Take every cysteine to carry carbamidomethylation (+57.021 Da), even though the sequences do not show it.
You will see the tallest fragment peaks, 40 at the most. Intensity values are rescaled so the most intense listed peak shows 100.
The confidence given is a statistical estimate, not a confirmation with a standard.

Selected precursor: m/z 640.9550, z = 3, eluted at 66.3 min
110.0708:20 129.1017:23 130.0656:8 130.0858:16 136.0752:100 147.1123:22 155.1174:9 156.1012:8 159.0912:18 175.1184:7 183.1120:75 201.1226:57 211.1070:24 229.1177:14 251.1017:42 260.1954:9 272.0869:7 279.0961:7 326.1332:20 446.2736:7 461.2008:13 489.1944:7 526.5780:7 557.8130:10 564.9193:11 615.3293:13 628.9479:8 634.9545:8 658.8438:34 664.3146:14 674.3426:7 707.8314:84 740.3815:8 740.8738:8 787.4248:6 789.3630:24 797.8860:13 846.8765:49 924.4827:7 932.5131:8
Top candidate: EVDYSDS[+79.9663]LTEKQWLK, probability 95%
Monoisotopic mass: 1919.8554 Da | Error: -6.4 ppm | Explained intensity: 78% | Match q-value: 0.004 | From protein: SWI/SNF-related matrix-associated actin-dependent regulator of chromatin subfamily A member 4 (SMARCA4, P51532) | Position in protein: 1376-1390 | Organism: Homo sapiens | Residues the ladder does not order: E1-V2, D6-L8, T9-Q12
Fragment assignments: y1-18 129.1017 | y1-17 130.0858 | imm Y 136.0752 | y1 147.1123 | imm W 159.0912 | a2 201.1226 | b2-18 211.1070 | b2 229.1177 | internal-YS 251.1017 | y2 260.1954 | internal-DY 279.0961 | b3-18 326.1332 | y3 446.2736 | b4-18 489.1944 | y12^3 526.5780 | y9-98^2 557.8130 | y13^3 564.9193 | y10-98^2 615.3293 | precursor-18^3 634.9545 | y11-98^2 658.8438 | y10^2 664.3146 | y11^2 707.8314 | y12-98^2 740.3815 | y12^2 789.3630 | y13-98^2 797.8860 | y13^2 846.8765 | y7 932.5131

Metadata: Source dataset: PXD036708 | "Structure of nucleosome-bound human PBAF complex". Sample species: Homo sapiens. Structural study of the recombinant 13-subunit human PBAF chromatin remodeling complex bound to an in vitro acetylated nucleosome in the ADP-BeF3 state. Cross-linking mass spectrometry of the PBAF-nucleosome complex supported cryo-EM model building; the three runs are repeat injections of one cross-linked sample. The sample: strain: Expi293F; material: purified recombinant PBAF complex bound to acetylated nucleosome; treatment: DSS cross-linking with ADP-BeF3. Digest: trypsin. MS2 spectra: HCD, acquired on Q Exactive.